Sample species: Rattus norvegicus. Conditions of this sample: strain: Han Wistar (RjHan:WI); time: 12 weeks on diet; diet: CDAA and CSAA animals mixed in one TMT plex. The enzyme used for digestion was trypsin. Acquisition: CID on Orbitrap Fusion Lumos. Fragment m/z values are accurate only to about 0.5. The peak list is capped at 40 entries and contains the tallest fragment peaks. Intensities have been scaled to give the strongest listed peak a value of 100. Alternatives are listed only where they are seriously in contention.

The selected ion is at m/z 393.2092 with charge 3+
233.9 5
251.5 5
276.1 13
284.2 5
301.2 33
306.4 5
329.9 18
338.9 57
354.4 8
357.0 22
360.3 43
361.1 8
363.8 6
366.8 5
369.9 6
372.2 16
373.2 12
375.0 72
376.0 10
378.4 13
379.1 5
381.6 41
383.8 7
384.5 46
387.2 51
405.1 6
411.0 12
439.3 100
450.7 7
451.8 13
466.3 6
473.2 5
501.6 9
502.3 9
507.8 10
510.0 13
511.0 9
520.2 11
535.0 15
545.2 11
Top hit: YHK(+229.16)DETR
Match confidence: very strong, 99%
Mods: a TMT 6/10/11-plex tag on K3; Formula: C48[13C]4H81N14[15N]O16; Calculated monoisotopic mass: 1176.6090 Da; Share of listed intensity explained: 36%; Cleavages seen: 6 of 6; From protein: S-methylmethionine--homocysteine S-methyltransferase BHMT2 (Bhmt2, Q68FT5); Taxon: Rattus norvegicus; Observed mass: 1176.606 Da
Ions assigned: 276.1: y2, 301.2: b2, 329.9: b3++, 338.9: y6+++, 405.1: y3, 439.3: y5++, 451.8: b5++, 502.3: b6++, 507.8: y6++, 520.2: y4